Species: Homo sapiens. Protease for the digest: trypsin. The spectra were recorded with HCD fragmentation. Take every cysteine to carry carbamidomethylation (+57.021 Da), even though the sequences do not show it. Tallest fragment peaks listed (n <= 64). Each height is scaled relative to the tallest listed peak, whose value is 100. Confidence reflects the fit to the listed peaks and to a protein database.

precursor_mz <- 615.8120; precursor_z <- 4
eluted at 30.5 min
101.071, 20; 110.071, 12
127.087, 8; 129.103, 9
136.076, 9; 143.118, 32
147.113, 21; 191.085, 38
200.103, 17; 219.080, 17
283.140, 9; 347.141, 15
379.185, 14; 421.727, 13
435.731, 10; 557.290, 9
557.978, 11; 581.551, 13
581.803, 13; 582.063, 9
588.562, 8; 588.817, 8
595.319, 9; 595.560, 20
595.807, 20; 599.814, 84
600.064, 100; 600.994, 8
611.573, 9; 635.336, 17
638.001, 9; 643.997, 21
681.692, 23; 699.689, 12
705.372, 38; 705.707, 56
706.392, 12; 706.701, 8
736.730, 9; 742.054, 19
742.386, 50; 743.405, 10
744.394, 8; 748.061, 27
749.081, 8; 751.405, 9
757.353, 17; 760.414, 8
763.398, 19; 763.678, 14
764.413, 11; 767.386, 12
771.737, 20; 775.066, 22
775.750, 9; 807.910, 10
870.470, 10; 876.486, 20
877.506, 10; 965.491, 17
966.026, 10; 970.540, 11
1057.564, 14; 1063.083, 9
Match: M(ox)AQALEELRSQHDEQVRLYK
Reliability: very likely
Modifications: oxidation on M1 | Calculated mass: 2459.2227 Da | Intensity explained: 50% | Cleavages seen: 8 of 19 | Protein match: Lamin-B2 (LMNB2, Q03252) | Position in protein: 256-275 | Protein's organism: Homo sapiens | Order not fixed by the main ion series: L8-Y19
Peak annotations: {"immonium Q": 101.071, "immonium H": 110.071, "y1-H2O": 129.103, "immonium Y": 136.076, "y1": 147.113, "a2": 191.085, "b2": 219.080, "b3-CH4SO": 283.140, "b3": 347.141, "y13+++": 557.978, "precursor-CH4SO++++": 599.814, "precursor-CH4SO++++ 13C": 600.064, "y14+++": 600.994, "y15+++": 643.997, "y16+++": 681.692, "y17+++": 705.372, "y17+++ 13C": 705.707, "y18+++": 748.061, "y19+++": 771.737, "y15++": 965.491, "y17++": 1057.564}